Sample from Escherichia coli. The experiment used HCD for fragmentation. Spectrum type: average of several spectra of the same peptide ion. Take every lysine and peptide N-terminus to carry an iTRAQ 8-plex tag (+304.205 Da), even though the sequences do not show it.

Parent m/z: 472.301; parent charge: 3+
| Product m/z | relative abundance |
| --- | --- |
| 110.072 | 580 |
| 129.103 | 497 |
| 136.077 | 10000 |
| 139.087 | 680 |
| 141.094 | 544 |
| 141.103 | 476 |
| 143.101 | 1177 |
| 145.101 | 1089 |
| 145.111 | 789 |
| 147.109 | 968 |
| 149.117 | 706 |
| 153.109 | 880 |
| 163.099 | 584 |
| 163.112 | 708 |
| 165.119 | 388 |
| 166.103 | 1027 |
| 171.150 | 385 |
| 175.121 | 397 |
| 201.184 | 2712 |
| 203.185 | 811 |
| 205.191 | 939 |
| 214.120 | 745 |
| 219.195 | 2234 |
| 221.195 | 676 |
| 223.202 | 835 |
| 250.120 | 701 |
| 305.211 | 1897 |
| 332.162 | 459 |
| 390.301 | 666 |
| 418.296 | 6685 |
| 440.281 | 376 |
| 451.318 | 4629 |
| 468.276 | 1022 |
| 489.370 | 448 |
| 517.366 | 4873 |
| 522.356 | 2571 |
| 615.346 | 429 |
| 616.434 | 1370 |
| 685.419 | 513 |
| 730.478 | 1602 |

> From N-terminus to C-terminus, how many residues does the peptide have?
Number of residues: 7.

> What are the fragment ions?
136.077: Y immonium, 214.120: internal-VN, 305.211: cleaved tag, 390.301: a1, 418.296: b1, 451.318: y1, 489.370: a2, 517.366: b2, 522.356: y2, 616.434: b3, 685.419: y3, 730.478: b4

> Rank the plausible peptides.
IVVNYAK
Confidence in the match: 0.99